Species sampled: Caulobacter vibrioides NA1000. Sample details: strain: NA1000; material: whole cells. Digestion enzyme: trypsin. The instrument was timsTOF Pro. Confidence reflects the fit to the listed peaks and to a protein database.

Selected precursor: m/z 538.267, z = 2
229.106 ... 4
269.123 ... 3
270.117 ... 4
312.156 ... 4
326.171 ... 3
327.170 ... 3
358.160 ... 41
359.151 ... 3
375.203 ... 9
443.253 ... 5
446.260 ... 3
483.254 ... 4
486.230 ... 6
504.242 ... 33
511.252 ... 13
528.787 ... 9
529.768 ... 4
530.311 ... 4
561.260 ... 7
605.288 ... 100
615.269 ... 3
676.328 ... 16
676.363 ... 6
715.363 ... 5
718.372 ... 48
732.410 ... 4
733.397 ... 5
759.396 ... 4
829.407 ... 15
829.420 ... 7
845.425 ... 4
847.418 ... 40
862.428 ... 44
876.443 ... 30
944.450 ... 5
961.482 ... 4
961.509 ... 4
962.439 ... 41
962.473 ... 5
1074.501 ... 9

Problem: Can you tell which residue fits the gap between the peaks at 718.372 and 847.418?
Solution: It works out to 129.046, which fits glutamate (E) (residue mass 129.043).

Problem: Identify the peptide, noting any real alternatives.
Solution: LDELTEAER (secure)

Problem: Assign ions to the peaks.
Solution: 375.203 y3 | 504.242 y4 | 605.288 y5 | 718.372 y6 | 847.418 y7 | 962.439 y8 | 358.160 b3 | 486.230 y4-H2O | 829.407 y7-H2O

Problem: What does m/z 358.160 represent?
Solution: Assignment for m/z 358.160: b3, i.e. the first 3 residues (LDE), charge 1+.

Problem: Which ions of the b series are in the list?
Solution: b3.

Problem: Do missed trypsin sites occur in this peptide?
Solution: There are none.